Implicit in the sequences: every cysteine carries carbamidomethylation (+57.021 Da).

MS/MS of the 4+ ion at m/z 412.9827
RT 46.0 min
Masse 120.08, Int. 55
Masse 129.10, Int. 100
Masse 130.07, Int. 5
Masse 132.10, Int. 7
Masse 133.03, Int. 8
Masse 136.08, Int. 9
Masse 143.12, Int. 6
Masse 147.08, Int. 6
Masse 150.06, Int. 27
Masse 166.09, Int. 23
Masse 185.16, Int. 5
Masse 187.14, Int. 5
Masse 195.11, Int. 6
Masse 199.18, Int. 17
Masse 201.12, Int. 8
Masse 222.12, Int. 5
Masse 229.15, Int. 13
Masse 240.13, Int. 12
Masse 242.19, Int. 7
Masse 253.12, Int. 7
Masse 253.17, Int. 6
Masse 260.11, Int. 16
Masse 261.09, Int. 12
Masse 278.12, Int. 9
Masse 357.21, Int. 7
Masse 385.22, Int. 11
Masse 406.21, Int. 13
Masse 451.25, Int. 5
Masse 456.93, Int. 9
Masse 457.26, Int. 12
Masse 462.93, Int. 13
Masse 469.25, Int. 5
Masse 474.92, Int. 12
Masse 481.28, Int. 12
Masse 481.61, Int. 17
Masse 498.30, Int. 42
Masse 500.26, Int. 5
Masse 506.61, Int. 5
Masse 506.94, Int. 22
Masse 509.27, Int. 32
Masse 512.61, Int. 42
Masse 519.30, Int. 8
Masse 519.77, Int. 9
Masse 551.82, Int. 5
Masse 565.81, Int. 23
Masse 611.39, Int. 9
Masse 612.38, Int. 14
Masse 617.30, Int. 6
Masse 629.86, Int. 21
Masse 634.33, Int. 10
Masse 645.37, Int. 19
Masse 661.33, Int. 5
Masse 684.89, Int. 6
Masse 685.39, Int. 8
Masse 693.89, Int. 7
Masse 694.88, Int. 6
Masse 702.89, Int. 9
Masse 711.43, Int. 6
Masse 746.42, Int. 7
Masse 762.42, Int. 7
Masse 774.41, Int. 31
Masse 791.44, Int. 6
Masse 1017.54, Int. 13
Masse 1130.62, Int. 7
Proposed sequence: LRLDFEKDIKQML 80%; LLRLDFEKDIKQM 20%
Precursor neutral mass: 1647.902 Da
Ions assigned for the first candidate: immonium F at 120.08 | y1 at 132.10 | internal-IK at 242.19 | b2-NH3 at 253.17 | internal-QM at 260.11 | internal-KDI at 357.21 | internal-RLD at 385.22 | b11+++ at 462.93 | b4-NH3 at 481.28 | b4 at 498.30 | b12+++ at 506.61 | b8++ at 509.27 | y12+++ at 512.61 | y4 at 519.30 | b9++ at 565.81 | b10++ at 629.86 | b5 at 645.37 | b11-H2O++ at 684.89 | b11-H2O++ iso1 at 685.39 | b11++ at 693.89 | a6 at 746.42 | b6 at 774.41 | b8 at 1017.54 | b9 at 1130.62

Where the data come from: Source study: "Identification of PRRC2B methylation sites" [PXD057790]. The sample was prepared from Homo sapiens. The enzyme used for digestion was chymotrypsin. The spectra come from Q Exactive, and fragmentation was by HCD.